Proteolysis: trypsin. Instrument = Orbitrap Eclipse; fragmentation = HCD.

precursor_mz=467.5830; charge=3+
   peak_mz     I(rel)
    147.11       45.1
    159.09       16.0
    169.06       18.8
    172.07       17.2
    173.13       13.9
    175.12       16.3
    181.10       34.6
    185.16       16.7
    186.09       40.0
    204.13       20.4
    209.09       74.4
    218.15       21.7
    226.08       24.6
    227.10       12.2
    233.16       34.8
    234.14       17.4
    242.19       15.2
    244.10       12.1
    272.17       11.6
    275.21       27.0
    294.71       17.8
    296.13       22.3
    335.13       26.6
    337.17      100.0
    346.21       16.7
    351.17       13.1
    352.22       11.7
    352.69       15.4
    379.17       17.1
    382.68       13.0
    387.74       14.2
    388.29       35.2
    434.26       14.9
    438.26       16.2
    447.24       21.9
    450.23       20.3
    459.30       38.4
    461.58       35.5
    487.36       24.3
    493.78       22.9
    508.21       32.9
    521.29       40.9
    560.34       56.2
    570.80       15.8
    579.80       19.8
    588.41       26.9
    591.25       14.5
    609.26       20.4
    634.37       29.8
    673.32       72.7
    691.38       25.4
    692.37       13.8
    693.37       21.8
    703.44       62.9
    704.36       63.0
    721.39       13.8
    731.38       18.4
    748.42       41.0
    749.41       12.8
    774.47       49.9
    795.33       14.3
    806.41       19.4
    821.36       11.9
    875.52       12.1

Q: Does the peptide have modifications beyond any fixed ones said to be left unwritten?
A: None.

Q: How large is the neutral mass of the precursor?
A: 1399.727 Da, from (m/z − 1.00728) × 3.

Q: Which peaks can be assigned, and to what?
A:
* 147.11 = y_1 +K
* 275.21 = y_2 +K
* 388.29 = y_3 +L
* 487.36 = y_4 +V
* 588.41 = y_5 +T
* 294.71 = y_5²⁺
* 703.44 = y_6 +D
* 352.22 = y_6²⁺
* 774.47 = y_7 +A
* 387.74 = y_7²⁺
* 875.52 = y_8 +T
* 438.26 = y_8²⁺
* 493.78 = y_9-H2O²⁺
* 579.80 = y_11-NH3²⁺
* 209.09 = b_2-NH3
* 379.17 = b_4-H2O
* 609.26 = b_6-H2O
* 795.33 = b_8-H2O
* 461.58 = p-H2O³⁺

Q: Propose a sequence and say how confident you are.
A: QPGNETADTVLKK
ID confidence: near certain, 99%

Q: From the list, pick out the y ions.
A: y1, y2, y3, y4, y5, y6, y7 and y8.